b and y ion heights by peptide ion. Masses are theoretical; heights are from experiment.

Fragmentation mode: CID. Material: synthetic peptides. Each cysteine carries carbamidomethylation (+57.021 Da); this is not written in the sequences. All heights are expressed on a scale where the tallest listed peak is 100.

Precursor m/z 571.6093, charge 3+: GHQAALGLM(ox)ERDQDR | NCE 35
BEGIN PEAKS
162.077	1 b_3(2+)
175.119	2 y_1
195.088	17 b_2
233.114	1 b_5(2+)
267.119	1 y_4(2+)
290.146	1 y_2
318.167	1 b_7(2+)
323.146	7 b_3
345.170	1 y_5(2+)
374.709	1 b_8(2+)
394.183	4 b_4
409.691	1 y_6(2+)
418.204	6 y_3
448.226	1 b_9(2+)
465.220	3 b_5
483.209	1 y_7(2+)
533.231	1 y_4
539.751	3 y_8(2+)
578.305	2 b_6
590.798	1 b_11(2+)
624.804	5 y_10(2+)
635.326	1 b_7
648.312	4 b_12(2+)
660.322	18 y_11(2+)
689.333	1 y_5
695.841	53 y_12(2+)
712.341	1 b_13(2+)
748.410	1 b_8
759.870	100 y_13(2+)
818.375	1 y_6
828.400	1 y_14(2+)
895.445	1 b_9
965.411	1 y_7
1024.488	1 b_10
END PEAKS

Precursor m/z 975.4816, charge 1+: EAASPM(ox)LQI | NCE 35
BEGIN PEAKS
359.156	1 b_4
373.245	2 y_3
456.209	1 b_5
520.280	1 y_4
603.244	5 b_6
617.333	100 y_5
704.365	30 y_6
716.328	20 b_7
775.402	11 y_7
844.387	43 b_8
846.439	1 y_8
END PEAKS

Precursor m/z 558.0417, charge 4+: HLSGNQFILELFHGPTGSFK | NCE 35
BEGIN PEAKS
198.106	1 b_4(2+)
251.150	1 b_2
255.127	2 b_5(2+)
270.145	1 y_5(2+)
277.477	1 y_8(3+)
294.181	1 y_2
319.156	8 b_6(2+)
326.500	1 y_9(3+)
338.182	1 b_3
347.182	1 y_7(2+)
364.194	1 y_10(3+)
381.213	1 y_3
392.690	27 b_7(2+)
395.204	3 b_4
407.208	1 y_11(3+)
415.711	2 y_8(2+)
438.235	1 y_4
444.903	9 y_12(3+)
449.233	26 b_8(2+)
482.598	12 y_13(3+)
489.246	10 y_9(2+)
505.775	9 b_9(2+)
509.247	4 b_5
531.944	10 b_14(3+)
539.282	1 y_5
545.788	7 y_10(2+)
564.295	1 b_15(3+)
570.296	3 b_10(2+)
574.307	1 y_15(3+)
597.977	1 b_16(3+)
610.309	24 y_11(2+)
612.321	1 y_16(3+)
626.838	4 b_11(2+)
631.328	1 y_17(3+)
636.335	1 y_6
637.305	19 b_6
660.339	1 y_18(3+)
666.851	100 y_12(2+)
693.357	1 y_7
698.034	1 y_19(3+)
723.393	82 y_13(2+)
784.374	11 b_7
796.927	32 y_14(2+)
797.412	32 b_14(2+)
830.416	1 y_8
845.939	1 b_15(2+)
897.458	3 b_8
924.973	1 b_17(2+)
968.489	1 b_18(2+)
977.484	1 y_9
1139.584	1 b_10
END PEAKS

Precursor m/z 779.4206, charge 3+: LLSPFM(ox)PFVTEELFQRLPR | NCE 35
BEGIN PEAKS
227.175	2 b_2
271.182	1 y_4(2+)
314.207	9 b_3
411.260	1 b_4
529.809	1 y_8(2+)
541.357	1 y_4
558.329	1 b_5
644.854	1 y_10(2+)
694.388	1 y_11(2+)
767.922	2 y_12(2+)
816.449	17 y_13(2+)
816.484	17 y_6
889.967	15 y_14(2+)
949.485	1 b_8
963.501	7 y_15(2+)
976.503	1 b_16(2+)
1033.045	1 b_17(2+)
1048.554	1 b_9
1055.543	100 y_17(2+)
1058.611	1 y_8
1112.085	2 y_18(2+)
1278.644	1 b_11
1288.701	1 y_10
END PEAKS

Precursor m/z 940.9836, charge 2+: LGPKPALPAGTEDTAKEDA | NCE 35
BEGIN PEAKS
268.166	1 b_3
334.124	1 y_3
396.261	5 b_4
423.266	1 b_9(2+)
462.219	12 y_4
490.214	1 y_9(2+)
493.313	2 b_5
502.300	1 b_11(2+)
533.257	5 y_5
554.244	1 y_11(2+)
564.350	26 b_6
624.335	1 b_13(2+)
634.304	21 y_6
659.312	4 y_13(2+)
674.859	4 b_14(2+)
677.434	79 b_7
710.378	4 b_15(2+)
743.357	8 y_15(2+)
749.331	12 y_7
774.425	14 b_16(2+)
774.487	14 b_8
807.404	3 y_16(2+)
838.946	54 b_17(2+)
845.524	13 b_9
855.931	35 y_17(2+)
878.374	5 y_8
884.442	11 y_18(2+)
896.460	86 b_18(2+)
902.546	5 b_10
979.421	3 y_9
1003.594	8 b_11
1036.443	10 y_10
1107.480	4 y_11
1132.636	15 b_12
1204.533	100 y_12
1247.663	39 b_13
1317.617	10 y_13
1348.711	13 b_14
1388.654	4 y_14
1419.748	30 b_15
1485.707	82 y_15
1547.843	2 b_16
1613.802	1 y_16
1710.854	1 y_17
1767.876	1 y_18
1791.912	1 b_18
END PEAKS

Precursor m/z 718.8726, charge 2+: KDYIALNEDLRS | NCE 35
BEGIN PEAKS
244.129	10 b_2
262.151	3 y_2
367.177	1 y_6(2+)
375.235	92 y_3
407.193	6 b_3
459.238	1 y_8(2+)
474.245	3 b_8(2+)
490.262	10 y_4
520.277	15 b_4
588.301	1 b_10(2+)
591.314	14 b_5
597.312	1 y_10(2+)
619.305	11 y_5
666.351	43 b_11(2+)
704.398	17 b_6
733.348	37 y_6
818.441	3 b_7
846.432	57 y_7
917.469	98 y_8
947.483	6 b_8
1030.553	24 y_9
1062.510	100 b_9
1175.594	4 b_10
1193.616	29 y_10
1308.643	36 y_11
1331.695	1 b_11
END PEAKS

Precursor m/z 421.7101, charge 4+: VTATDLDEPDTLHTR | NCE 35
BEGIN PEAKS
138.413	1 y_3(3+)
138.587	1 y_2(2+)
175.119	3 y_1
176.108	1 y_4(3+)
201.123	5 b_2
207.116	1 y_3(2+)
248.133	1 y_6(3+)
272.160	1 b_3
276.167	1 y_2
280.484	52 y_7(3+)
314.182	1 y_5(2+)
323.498	8 y_8(3+)
361.840	16 y_9(3+)
371.696	2 y_6(2+)
373.208	6 b_4
399.535	4 y_10(3+)
413.226	100 y_3
437.877	1 y_11(3+)
471.560	2 y_12(3+)
484.743	18 y_8(2+)
488.235	24 b_5
495.239	5 y_13(3+)
526.310	1 y_4
528.922	2 y_14(3+)
542.257	24 y_9(2+)
601.319	19 b_6
627.357	2 y_5
656.312	1 y_11(2+)
706.836	1 y_12(2+)
716.346	20 b_7
742.355	1 y_13(2+)
742.384	1 y_6
755.357	1 b_14(2+)
839.437	1 y_7
845.389	9 b_8
END PEAKS

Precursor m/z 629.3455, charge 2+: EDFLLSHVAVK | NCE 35
BEGIN PEAKS
245.077	8 b_2
246.181	6 y_2
277.176	1 y_5(2+)
317.218	11 y_3
320.692	1 y_6(2+)
377.235	4 y_7(2+)
392.145	24 b_3
416.287	12 y_4
433.777	5 y_8(2+)
471.240	2 b_8(2+)
505.229	13 b_4
507.311	82 y_9(2+)
553.346	23 y_5
556.293	2 b_10(2+)
564.824	11 y_10(2+)
618.313	9 b_5
640.378	90 y_6
705.345	2 b_6
753.462	100 y_7
842.404	5 b_7
866.546	33 y_8
941.473	13 b_8
1012.510	13 b_9
1013.614	13 y_9
1111.578	28 b_10
1128.641	1 y_10
END PEAKS

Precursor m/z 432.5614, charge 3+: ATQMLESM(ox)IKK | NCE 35
BEGIN PEAKS
138.108	1 y_2(2+)
147.113	5 y_1
173.092	11 b_2
268.167	1 y_4(2+)
275.208	2 y_2
301.151	2 b_3
311.683	12 y_5(2+)
388.292	4 y_3
432.747	1 y_7(2+)
498.267	40 y_8(2+)
535.327	1 y_4
545.275	3 b_5
562.296	100 y_9(2+)
575.286	8 b_10(2+)
612.820	19 y_10(2+)
622.359	8 y_5
674.318	2 b_6
751.402	4 y_6
761.350	1 b_7
864.486	1 y_7
995.526	1 y_8
1021.469	1 b_9
END PEAKS

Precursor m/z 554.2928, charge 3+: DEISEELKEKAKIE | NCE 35
BEGIN PEAKS
195.123	1 y_3(2+)
245.077	18 b_2
261.145	2 y_2
358.161	3 b_3
359.211	1 y_6(2+)
389.239	1 y_3
423.258	3 y_7(2+)
445.193	2 b_4
460.277	3 y_4
479.800	4 y_8(2+)
537.253	6 b_9(2+)
544.322	3 y_9(2+)
574.235	1 b_5
588.372	2 y_5
601.301	1 b_10(2+)
608.843	7 y_10(2+)
636.820	2 b_11(2+)
652.359	95 y_11(2+)
700.867	7 b_12(2+)
703.278	1 b_6
708.901	100 y_12(2+)
717.414	6 y_6
757.409	11 b_13(2+)
773.422	1 y_13(2+)
816.362	1 b_7
845.509	1 y_7
944.457	1 b_8
958.593	1 y_8
1073.500	1 b_9
1087.636	1 y_9
1201.595	1 b_10
1216.678	1 y_10
1272.632	1 b_11
1303.710	1 y_11
END PEAKS

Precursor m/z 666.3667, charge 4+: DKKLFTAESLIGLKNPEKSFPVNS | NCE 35
BEGIN PEAKS
211.464	1 b_5(3+)
220.093	6 y_2
243.158	1 b_4(2+)
244.129	2 b_2
245.146	1 b_6(3+)
268.825	1 b_7(3+)
311.840	2 b_8(3+)
316.692	1 b_5(2+)
319.161	1 y_3
340.850	1 b_9(3+)
367.216	1 b_6(2+)
372.224	1 b_3
402.734	2 b_7(2+)
416.214	6 y_4
416.219	6 y_11(3+)
416.240	6 b_11(3+)
435.247	1 b_12(3+)
454.230	1 y_8(2+)
467.256	7 b_8(2+)
485.308	3 b_4
502.756	9 y_9(2+)
510.616	7 y_14(3+)
510.772	7 b_9(2+)
515.640	3 b_14(3+)
548.310	6 y_15(3+)
553.654	13 b_15(3+)
559.777	5 y_10(2+)
563.282	3 y_5
567.314	29 b_10(2+)
577.321	3 y_16(3+)
620.335	6 y_17(3+)
623.825	44 y_11(2+)
623.856	44 b_11(2+)
629.019	13 b_17(3+)
632.377	8 b_5
650.314	1 y_6
652.366	14 b_12(2+)
671.717	1 b_18(3+)
677.697	2 y_19(3+)
680.367	5 y_12(2+)
700.728	27 b_19(3+)
708.878	88 y_13(2+)
708.909	88 b_13(2+)
733.424	3 b_6
749.751	24 b_20(3+)
764.414	3 y_21(3+)
765.420	57 y_14(2+)
772.956	25 b_14(2+)
778.409	7 y_7
804.461	8 b_7
807.113	7 y_22(3+)
821.962	12 y_15(2+)
829.977	19 b_15(2+)
849.811	2 y_23(3+)
853.139	100 b_23(3+)
865.478	11 y_16(2+)
878.504	5 b_16(2+)
907.452	1 y_8
929.999	3 y_17(2+)
933.504	5 b_8
943.025	5 b_17(2+)
965.518	1 y_18(2+)
1004.505	5 y_9
1007.073	2 b_18(2+)
1020.536	2 b_9
1050.589	1 b_19(2+)
1089.576	1 y_20(2+)
1118.548	2 y_10
1124.123	2 b_20(2+)
1133.620	4 b_10
1172.649	1 b_21(2+)
1246.643	1 y_11
1246.704	1 b_11
1274.213	1 y_23(2+)
1303.726	1 b_12
1416.748	1 y_13
1416.810	1 b_13
1544.905	1 b_14
1658.948	1 b_15
END PEAKS

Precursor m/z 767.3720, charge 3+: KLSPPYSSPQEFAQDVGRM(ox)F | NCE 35
BEGIN PEAKS
235.115	1 y_3(2+)
242.186	1 b_2
262.166	1 b_5(2+)
313.122	11 y_2
313.160	11 y_5(2+)
329.218	11 b_3
370.673	1 y_6(2+)
387.213	1 b_7(2+)
426.271	5 b_4
434.703	6 y_7(2+)
469.223	12 y_3
470.221	4 y_8(2+)
479.256	1 b_9(2+)
523.324	1 b_5
526.244	63 y_4
543.285	10 b_10(2+)
543.755	10 y_9(2+)
607.806	8 b_11(2+)
608.277	10 y_10(2+)
625.313	28 y_5
672.306	8 y_11(2+)
681.340	26 b_12(2+)
686.387	11 b_6
716.859	42 b_13(2+)
720.832	21 y_12(2+)
740.340	38 y_6
773.419	5 b_7
780.888	19 b_14(2+)
807.865	6 y_14(2+)
838.402	38 b_15(2+)
860.451	13 b_8
868.398	29 y_7
887.936	72 b_16(2+)
889.396	15 y_15(2+)
916.447	18 b_17(2+)
937.923	1 y_16(2+)
939.435	16 y_8
957.504	1 b_9
986.449	20 y_17(2+)
994.497	100 b_18(2+)
1029.965	3 y_18(2+)
1068.015	60 b_19(2+)
1085.563	5 b_10
1086.504	21 y_9
1086.507	21 y_19(2+)
1214.605	10 b_11
1215.546	7 y_10
1343.605	1 y_11
1361.674	2 b_12
1432.711	3 b_13
1675.796	1 b_15
END PEAKS

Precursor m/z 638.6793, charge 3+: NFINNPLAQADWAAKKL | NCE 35
BEGIN PEAKS
230.168	1 y_4(2+)
260.197	1 y_2
262.119	5 b_2
358.726	2 y_6(2+)
375.203	7 b_3
388.292	1 y_3
416.240	1 y_7(2+)
451.758	1 y_8(2+)
459.329	1 y_4
489.246	1 b_4
530.366	1 y_5
551.306	1 y_10(2+)
603.289	1 b_5
607.848	1 y_11(2+)
656.375	6 y_12(2+)
700.341	1 b_6
713.396	7 y_13(2+)
716.445	1 y_6
770.418	26 y_14(2+)
813.425	1 b_7
826.960	100 y_15(2+)
827.920	16 b_15(2+)
831.472	1 y_7
884.462	1 b_8
891.968	1 b_16(2+)
900.494	2 y_16(2+)
902.509	1 y_8
1012.521	1 b_9
1030.568	1 y_9
1083.558	1 b_10
1101.605	1 y_10
1198.585	1 b_11
1214.689	1 y_11
1311.742	1 y_12
1384.664	1 b_12
1455.702	1 b_13
1526.739	1 b_14
END PEAKS